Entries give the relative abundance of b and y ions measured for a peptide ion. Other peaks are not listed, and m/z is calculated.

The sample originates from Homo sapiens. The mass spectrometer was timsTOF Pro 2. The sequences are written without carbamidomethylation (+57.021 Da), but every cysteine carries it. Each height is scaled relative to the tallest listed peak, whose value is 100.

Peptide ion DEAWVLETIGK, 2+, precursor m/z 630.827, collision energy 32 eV
204.134 13 y2
245.077 36 b2
316.114 31 b3
317.218 20 y3
418.266 23 y4
502.193 32 b4
547.309 28 y5
601.262 37 b5
660.393 100 y6
714.346 15 b6
759.461 84 y7
843.388 12 b7
944.436 9 b8
945.540 58 y8
1016.578 43 y9

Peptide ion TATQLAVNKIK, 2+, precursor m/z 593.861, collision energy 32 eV
260.197 50 y2
274.140 35 b3
388.292 31 y3
402.198 38 b4
502.335 26 y4
515.282 38 b5
586.320 28 b6
601.403 52 y5
672.440 92 y6
685.388 18 b7
785.524 100 y7
799.431 34 b8
913.583 37 y8
1014.631 30 y9
1040.610 6 b10

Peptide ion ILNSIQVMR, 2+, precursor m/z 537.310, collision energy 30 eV
227.175 27 b2
306.159 34 y2
341.218 24 b3
405.228 28 y3
428.250 19 b4
533.286 52 y4
541.334 21 b5
646.370 26 y5
669.393 26 b6
733.403 83 y6
847.445 100 y7
899.502 19 b8
960.530 38 y8

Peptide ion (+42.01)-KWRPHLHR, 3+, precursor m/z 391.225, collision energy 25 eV
312.178 91 y2
330.190 47 y5(2+)
374.206 20 b5(2+)
408.241 31 y6(2+)
425.262 100 y3
499.278 46 b7(2+)
501.281 29 y7(2+)
513.293 23 b3
562.321 28 y4
610.346 6 b4
659.374 42 y5
860.489 5 b6

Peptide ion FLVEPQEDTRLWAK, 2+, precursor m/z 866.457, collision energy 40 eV
261.160 96 b2
360.228 100 b3
489.271 72 b4
586.324 79 b5
673.414 76 y5
714.382 75 b6
774.462 85 y6
843.425 42 b7
889.489 60 y7
958.452 73 b8
1243.643 79 y10
1372.686 40 y11
1471.754 88 y12

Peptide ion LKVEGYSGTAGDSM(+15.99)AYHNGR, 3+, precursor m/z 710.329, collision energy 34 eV
242.186 56 b2
341.255 73 b3
346.183 48 y3
432.693 55 y7(2+)
470.297 40 b4
476.209 36 y8(2+)
483.242 32 y4
562.233 59 y10(2+)
589.788 46 b12(2+)
597.751 47 y11(2+)
633.304 23 b13(2+)
646.306 37 y5
676.786 58 y13(2+)
690.382 21 b6
717.343 14 y6
720.302 47 y14(2+)
777.414 26 b7
801.834 52 y15(2+)
830.344 41 y16(2+)
834.436 7 b8
864.378 29 y7
892.401 37 b17(2+)
894.866 25 y17(2+)
944.400 100 y18(2+)
949.423 26 b18(2+)
951.410 33 y8
1006.520 13 b10
1008.447 55 y19(2+)
1063.542 17 b11
1123.458 14 y10
1178.569 26 b12
1194.496 17 y11

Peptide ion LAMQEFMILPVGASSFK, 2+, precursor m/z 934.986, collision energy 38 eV
294.181 28 y2
381.213 41 y3
444.228 23 b4
539.282 19 y5
573.270 27 b5
596.304 21 y6
720.339 81 b6
792.425 100 y8
851.379 49 b7
905.509 36 y9
964.463 85 b8
1018.593 62 y10
1077.547 45 b9
1149.634 49 y11
1273.668 16 b11
1296.702 37 y12
1488.759 19 b14